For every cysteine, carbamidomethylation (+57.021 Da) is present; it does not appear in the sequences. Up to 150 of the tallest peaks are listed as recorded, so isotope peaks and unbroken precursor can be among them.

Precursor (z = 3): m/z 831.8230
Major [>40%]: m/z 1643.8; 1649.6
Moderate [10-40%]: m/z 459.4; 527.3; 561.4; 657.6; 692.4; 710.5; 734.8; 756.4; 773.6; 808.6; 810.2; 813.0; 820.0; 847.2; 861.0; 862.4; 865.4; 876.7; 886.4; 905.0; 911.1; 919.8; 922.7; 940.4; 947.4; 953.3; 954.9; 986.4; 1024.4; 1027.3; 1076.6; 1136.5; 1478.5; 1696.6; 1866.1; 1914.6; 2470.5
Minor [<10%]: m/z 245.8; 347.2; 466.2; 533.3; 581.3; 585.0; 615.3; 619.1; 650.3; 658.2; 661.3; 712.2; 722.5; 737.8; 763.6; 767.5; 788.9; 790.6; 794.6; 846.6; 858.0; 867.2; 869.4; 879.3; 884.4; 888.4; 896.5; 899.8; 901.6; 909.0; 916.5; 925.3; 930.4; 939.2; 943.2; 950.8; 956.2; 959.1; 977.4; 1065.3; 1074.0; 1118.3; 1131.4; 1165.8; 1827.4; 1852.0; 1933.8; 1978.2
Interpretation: PINIFVNLLPPILTALASFGNLR [possible]
Observed mass: 2492.447 Da
Identified fragments: 459.4 y4 | 347.2 y6^2 | 954.9 y18^2 | 1024.4 b9 | 561.4 b10^2 | 773.6 b14^2 | 865.4 b16^2 | 930.4 y9-H2O | 896.5 y17-H2O^2 | 657.6 b12-H2O^2

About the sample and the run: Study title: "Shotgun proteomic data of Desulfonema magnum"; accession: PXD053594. Species: Desulfonema magnum str. Montpellier. Experimental condition: material: cells; medium: succinate; extract: whole-cell lysate, in-solution tryptic digest (shotgun). The proteins were cleaved with trypsin. Data acquired on Bruker Daltonics amaZon series. Low-resolution MS/MS; allow 0.5 m/z on fragment masses.